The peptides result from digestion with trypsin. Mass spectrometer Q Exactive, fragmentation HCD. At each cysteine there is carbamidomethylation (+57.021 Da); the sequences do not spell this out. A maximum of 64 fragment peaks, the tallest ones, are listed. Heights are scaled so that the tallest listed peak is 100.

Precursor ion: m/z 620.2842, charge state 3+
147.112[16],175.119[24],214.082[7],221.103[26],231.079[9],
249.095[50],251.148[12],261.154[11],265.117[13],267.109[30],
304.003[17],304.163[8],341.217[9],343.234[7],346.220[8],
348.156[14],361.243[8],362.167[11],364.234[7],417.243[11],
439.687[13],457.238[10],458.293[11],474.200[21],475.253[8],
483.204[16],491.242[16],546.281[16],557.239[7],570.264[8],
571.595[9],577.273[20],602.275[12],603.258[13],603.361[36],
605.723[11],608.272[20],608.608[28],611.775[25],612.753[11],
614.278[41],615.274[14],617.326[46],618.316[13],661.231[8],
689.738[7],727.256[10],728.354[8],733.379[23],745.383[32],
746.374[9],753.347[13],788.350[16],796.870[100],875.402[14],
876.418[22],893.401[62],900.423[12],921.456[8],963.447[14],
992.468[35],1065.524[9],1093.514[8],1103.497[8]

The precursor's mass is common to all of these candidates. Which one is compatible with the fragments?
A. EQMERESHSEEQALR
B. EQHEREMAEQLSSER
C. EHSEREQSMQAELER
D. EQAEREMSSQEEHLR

Candidate C.

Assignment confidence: 99%
Peaks accounted for: y1 +R 175.119, y2 +E 304.163, y3 +L 417.243, y4 +E 546.281, y5 +A 617.326, y6 +Q 745.383, y7 +M 876.418, y8 +S 963.447, y12^2 753.347, y13^2 +S 796.870, b2 +EH 267.109, y6-17 728.354, y10-17^2 602.275, y13-17^2 788.350, b2-18 249.095, b7-18^2 439.687, b8-18^2 483.204, b10-18^2 612.753, parent-18^3 614.278
Probably mixed in: M[Oxidation]TVCLETENK (2+), giving y1 147.112, y2 261.154, b3 348.156, y4 491.242, y7 893.401, y8 992.468, y9 1093.514